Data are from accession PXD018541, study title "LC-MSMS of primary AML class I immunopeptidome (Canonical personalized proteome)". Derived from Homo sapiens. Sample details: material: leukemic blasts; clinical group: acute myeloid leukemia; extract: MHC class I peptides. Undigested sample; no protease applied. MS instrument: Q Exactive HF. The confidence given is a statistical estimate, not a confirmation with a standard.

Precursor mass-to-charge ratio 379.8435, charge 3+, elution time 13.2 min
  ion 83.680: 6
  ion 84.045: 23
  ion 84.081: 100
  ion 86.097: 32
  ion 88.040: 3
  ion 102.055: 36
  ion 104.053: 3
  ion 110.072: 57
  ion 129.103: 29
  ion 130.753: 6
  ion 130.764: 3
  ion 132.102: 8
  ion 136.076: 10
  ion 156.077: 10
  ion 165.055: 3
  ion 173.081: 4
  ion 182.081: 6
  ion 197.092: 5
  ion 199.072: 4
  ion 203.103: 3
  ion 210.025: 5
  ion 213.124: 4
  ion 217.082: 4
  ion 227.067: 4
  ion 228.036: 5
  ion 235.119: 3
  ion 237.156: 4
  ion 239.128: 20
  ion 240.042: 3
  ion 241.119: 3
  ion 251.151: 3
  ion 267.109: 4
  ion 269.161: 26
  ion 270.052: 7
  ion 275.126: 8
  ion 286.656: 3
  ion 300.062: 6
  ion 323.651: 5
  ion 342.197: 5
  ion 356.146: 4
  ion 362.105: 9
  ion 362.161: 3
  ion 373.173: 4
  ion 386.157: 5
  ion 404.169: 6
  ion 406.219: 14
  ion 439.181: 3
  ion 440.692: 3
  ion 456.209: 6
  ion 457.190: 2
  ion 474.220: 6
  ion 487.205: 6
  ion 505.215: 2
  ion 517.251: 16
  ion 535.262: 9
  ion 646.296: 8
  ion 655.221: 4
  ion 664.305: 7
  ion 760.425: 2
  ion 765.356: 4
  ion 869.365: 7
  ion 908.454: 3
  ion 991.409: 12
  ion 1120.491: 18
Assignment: KEDTEEHHL
How sure: 0.99
Calculated monoisotopic mass: 1136.5098 Da
Cleavages seen: 8 of 8
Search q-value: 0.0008
Assignments: 132.10 is y1; 269.16 is y2; 406.22 is y3; 535.26 is y4; 664.31 is y5; 765.36 is y6; 440.69 is y7++; 505.22 is y8++; 373.17 is b3; 474.22 is b4; 869.37 is b7; 251.15 is y2-H2O; 517.25 is y4-H2O; 646.30 is y5-H2O; 323.65 is y5-H2O++; 991.41 is y8-H2O; 241.12 is b2-NH3; 356.15 is b3-NH3; 456.21 is b4-H2O; 457.19 is b4-NH3; 386.16 is int(EHH-H2O); 404.17 is int(EHH); 84.05 is imm. E-H2O; 84.08 is imm. K-NH3; 86.10 is imm. L/I; 88.04 is imm. D; 102.06 is imm. E; 110.07 is imm. H